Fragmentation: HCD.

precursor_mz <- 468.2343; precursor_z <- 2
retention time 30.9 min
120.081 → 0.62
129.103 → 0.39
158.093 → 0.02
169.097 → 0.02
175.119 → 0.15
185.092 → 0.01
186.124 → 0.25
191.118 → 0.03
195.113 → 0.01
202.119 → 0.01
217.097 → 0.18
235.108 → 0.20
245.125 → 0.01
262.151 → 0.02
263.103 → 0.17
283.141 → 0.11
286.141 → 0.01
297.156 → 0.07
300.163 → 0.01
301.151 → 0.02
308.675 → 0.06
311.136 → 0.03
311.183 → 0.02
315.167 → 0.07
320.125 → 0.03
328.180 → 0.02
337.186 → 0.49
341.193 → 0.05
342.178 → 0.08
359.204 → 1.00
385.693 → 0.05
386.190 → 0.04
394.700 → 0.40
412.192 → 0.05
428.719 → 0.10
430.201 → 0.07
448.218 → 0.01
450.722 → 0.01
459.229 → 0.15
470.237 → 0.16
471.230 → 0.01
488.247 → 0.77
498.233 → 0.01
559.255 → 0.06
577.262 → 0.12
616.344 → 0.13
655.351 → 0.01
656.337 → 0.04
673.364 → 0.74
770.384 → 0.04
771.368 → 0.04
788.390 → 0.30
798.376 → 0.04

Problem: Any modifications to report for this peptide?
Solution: Yes, namely deamidation on N2.

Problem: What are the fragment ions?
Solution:
m/z 175.119: y1 +R
m/z 262.151: y2 +S
m/z 359.204: y3 +P
m/z 488.247: y4 +E
m/z 616.344: y5 +K
m/z 308.675: y5²⁺
m/z 673.364: y6 +G
m/z 337.186: y6²⁺
m/z 788.390: y7 +N(+0.98)
m/z 394.700: y7²⁺
m/z 263.103: b2 +FN(+0.98)
m/z 320.125: b3 +G
m/z 448.218: b4 +K
m/z 577.262: b5 +E
m/z 158.093: y1-NH3
m/z 245.125: y2-NH3
m/z 341.193: y3-H2O
m/z 342.178: y3-NH3
m/z 470.237: y4-H2O
m/z 300.163: y5-NH3²⁺
m/z 655.351: y6-H2O
m/z 656.337: y6-NH3
m/z 328.180: y6-H2O²⁺
m/z 770.384: y7-H2O
m/z 771.368: y7-NH3
m/z 385.693: y7-H2O²⁺
m/z 386.190: y7-NH3²⁺
m/z 559.255: b5-H2O
m/z 235.108: a2
m/z 459.229: precursor-H2O²⁺
m/z 185.092: int. PS
m/z 186.124: int. GK
m/z 297.156: int. GKE-H2O
m/z 301.151: int. N(+0.98)GK
m/z 315.167: int. GKE
m/z 120.081: imm F

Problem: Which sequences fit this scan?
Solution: FN(+0.98)GKEPSR 0.99

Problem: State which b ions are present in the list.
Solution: b2, b3, b4 and b5.